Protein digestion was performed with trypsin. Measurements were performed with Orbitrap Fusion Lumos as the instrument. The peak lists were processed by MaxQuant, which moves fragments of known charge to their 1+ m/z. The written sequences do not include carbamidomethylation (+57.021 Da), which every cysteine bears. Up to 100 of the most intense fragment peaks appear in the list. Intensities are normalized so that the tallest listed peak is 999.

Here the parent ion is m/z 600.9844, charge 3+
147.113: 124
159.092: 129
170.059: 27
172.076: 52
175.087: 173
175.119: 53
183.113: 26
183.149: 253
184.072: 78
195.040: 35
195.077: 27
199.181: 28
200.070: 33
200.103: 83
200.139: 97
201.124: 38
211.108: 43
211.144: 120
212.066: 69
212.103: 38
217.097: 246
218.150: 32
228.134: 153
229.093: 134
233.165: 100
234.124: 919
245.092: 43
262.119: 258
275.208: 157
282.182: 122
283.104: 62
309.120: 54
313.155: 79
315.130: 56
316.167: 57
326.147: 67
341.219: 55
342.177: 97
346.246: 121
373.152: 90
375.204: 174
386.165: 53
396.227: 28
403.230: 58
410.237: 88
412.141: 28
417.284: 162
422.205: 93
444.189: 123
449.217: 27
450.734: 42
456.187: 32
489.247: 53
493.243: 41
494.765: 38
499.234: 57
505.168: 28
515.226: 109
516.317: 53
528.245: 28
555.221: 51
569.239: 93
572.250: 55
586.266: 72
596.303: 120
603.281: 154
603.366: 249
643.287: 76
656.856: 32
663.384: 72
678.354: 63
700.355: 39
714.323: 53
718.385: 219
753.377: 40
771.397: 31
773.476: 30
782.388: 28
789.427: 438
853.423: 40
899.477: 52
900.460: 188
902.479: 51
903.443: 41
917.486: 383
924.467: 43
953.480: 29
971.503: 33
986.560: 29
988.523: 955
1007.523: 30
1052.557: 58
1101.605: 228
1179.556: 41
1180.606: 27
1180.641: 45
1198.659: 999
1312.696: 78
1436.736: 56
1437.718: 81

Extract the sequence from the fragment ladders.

Precursor neutral mass is 1799.931 Da (m/z 600.9844, charge state 3+).

y series, read from the C-terminus, starting from water plus a proton (19.018):
y1 147.113: +128.095 = K
y2 275.208: +128.095 = K
y3 346.246: +71.038 = A
y4 417.284: +71.038 = A
y5 603.366: +186.082 = W
y6 718.385: +115.019 = D
y7 789.427: +71.042 = A
y8 917.486: +128.059 = Q
y9 988.523: +71.037 = A
y10 1101.605: +113.082 = L/I
y11 1198.659: +97.054 = P
y12 1312.696: +114.037 = N
From the last y ion up to MH+: 488.24 = residues left unassigned

b series read N-terminus first; origin at a proton (1.007):
b2 262.119: +261.112 = a gap, perhaps F + N
b3 375.204: +113.085 = L/I
b4 489.247: +114.043 = N

These singly charged ions give only part of the sequence: <261.112>LNNPLAQADWAAKK. Each L may be isoleucine.

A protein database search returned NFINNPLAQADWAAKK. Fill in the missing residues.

NF accounts for the 261.112 gap (calc. 261.111).
The whole peptide comes to 1799.932 Da, against 1799.931 measured.

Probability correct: 0.99
Assigned peaks:
| m/z | ion |
|---|---|
| 147.113 | y1 |
| 159.092 | immonium W |
| 183.149 | int(PL-CO) |
| 200.103 | int(AQ) |
| 200.139 | int(AK) |
| 211.144 | int(PL) |
| 212.103 | int(NP) |
| 228.134 | int(IN) |
| 229.093 | int(NN) |
| 234.124 | a2 |
| 245.092 | b2-NH3 |
| 262.119 | b2 |
| 275.208 | y2 |
| 282.182 | int(PLA) |
| 315.130 | int(QAD) |
| 326.147 | int(NNP) |
| 342.177 | int(INN) |
| 346.246 | y3 |
| 373.152 | int(ADW) |
| 375.204 | b3 |
| 386.165 | int(AQAD) |
| 396.227 | int(NPLA) |
| 417.284 | y4 |
| 444.189 | int(ADWA) |
| 450.734 | y8-NH3^2 |
| 489.247 | b4 |
| 494.765 | y9^2 |
| 586.266 | b5-NH3 |
| 596.303 | int(PLAQAD) |
| 603.366 | y5 |
| 656.856 | y12^2 |
| 718.385 | y6 |
| 789.427 | y7 |
| 899.477 | y8-H2O |
| 900.460 | y8-NH3 |
| 917.486 | y8 |
| 971.503 | y9-NH3 |
| 988.523 | y9 |
| 1101.605 | y10 |
| 1180.641 | y11-H2O |
| 1198.659 | y11 |
| 1312.696 | y12 |